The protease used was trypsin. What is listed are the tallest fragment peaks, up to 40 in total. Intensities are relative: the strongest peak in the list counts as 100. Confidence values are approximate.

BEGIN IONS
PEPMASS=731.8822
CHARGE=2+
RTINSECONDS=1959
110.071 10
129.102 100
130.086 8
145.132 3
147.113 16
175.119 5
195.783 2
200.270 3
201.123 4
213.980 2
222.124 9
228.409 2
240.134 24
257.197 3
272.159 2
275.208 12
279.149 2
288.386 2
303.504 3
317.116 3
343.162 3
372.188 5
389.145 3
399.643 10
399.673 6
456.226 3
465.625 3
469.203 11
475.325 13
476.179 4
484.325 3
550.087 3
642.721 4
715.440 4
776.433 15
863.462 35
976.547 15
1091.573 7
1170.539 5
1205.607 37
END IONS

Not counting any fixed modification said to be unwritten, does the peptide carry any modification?
None to report.

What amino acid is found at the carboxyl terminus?
Lysine [K].

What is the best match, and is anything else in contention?
EKNDLSWDSIKK - very high

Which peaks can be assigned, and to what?
mz,ion
147.113,y(1)
275.208,y(2)
475.325,y(4)
776.433,y(6)
863.462,y(7)
976.547,y(8)
1091.573,y(9)
1205.607,y(10)
372.188,b(3)
129.102,y(1)-18
130.086,y(1)-17
257.197,y(2)-18
240.134,b(2)-18
469.203,b(4)-18
1170.539,b(10)-18
201.123,internal-LS
343.162,internal-NDL
389.145,internal-SWD
476.179,internal-SWDS

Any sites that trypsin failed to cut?
Cleavage was missed after K2 and K11, for a total of 2.